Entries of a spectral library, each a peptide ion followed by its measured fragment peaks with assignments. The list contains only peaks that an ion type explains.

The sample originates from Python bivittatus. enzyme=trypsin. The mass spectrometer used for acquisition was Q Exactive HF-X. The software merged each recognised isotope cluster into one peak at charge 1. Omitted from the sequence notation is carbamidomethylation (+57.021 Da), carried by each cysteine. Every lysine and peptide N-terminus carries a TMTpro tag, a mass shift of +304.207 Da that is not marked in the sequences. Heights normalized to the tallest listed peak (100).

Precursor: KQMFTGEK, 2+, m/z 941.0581
305.214 : 5 <cleaved tag>
451.320 : 9 <y1>
580.363 : 2 <y2>
637.384 : 6 <y3>
709.522 : 2 <a1>
737.516 : 11 <b1>
738.432 : 5 <y4>
865.576 : 7 <b2>
885.500 : 5 <y5>
968.622 : 2 <a3>
996.616 : 6 <b3>
1016.541 : 5 <y6>
1115.689 : 2 <a4>
1127.574 : 2 <y7-NH3>
1143.684 : 7 <b4>
1144.598 : 6 <y7>
1244.733 : 5 <b5>
1301.750 : 2 <b6>
1430.796 : 8 <b7>
1881.107 : 100 <prec>
Estimated confidence: firm

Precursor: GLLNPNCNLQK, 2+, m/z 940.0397
305.214 : 38 <cleaved tag>
362.236 : 31 <b1>
447.325 : 20 <a2>
451.320 : 69 <y1>
475.320 : 50 <b2>
560.410 : 9 <a3>
579.379 : 26 <y2>
588.404 : 50 <b3>
674.452 : 13 <y3-H2O>
692.463 : 17 <y3>
702.447 : 100 <b4>
806.506 : 14 <y4>
966.538 : 12 <y5>
1080.577 : 9 <y6>
1160.612 : 12 <y7-NH3>
1177.631 : 93 <y7>
1187.614 : 12 <b8>
1274.646 : 10 <y8-NH3>
1291.674 : 29 <y8>
1300.699 : 12 <b9>
1428.759 : 10 <b10>
Estimated confidence: firm

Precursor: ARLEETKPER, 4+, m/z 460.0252
112.087 : 6 <imm R-NH3>
158.092 : 5 <y1-NH3>
175.119 : 42 <y1>
305.214 : 15 <cleaved tag>
323.225 : 6 <b3++>
376.252 : 5 <b1>
384.188 : 11 <y3-NH3>
401.214 : 13 <y3>
515.326 : 11 <b2-NH3>
532.353 : 5 <b2>
934.566 : 7 <y5>
1063.606 : 7 <y6>
1192.650 : 7 <y7>
1305.731 : 9 <y8>
1408.875 : 11 <a7>
1436.871 : 15 <b7>
1634.970 : 5 <a9>
1662.971 : 7 <b9>
1837.075 : 100 <prec>
Estimated confidence: firm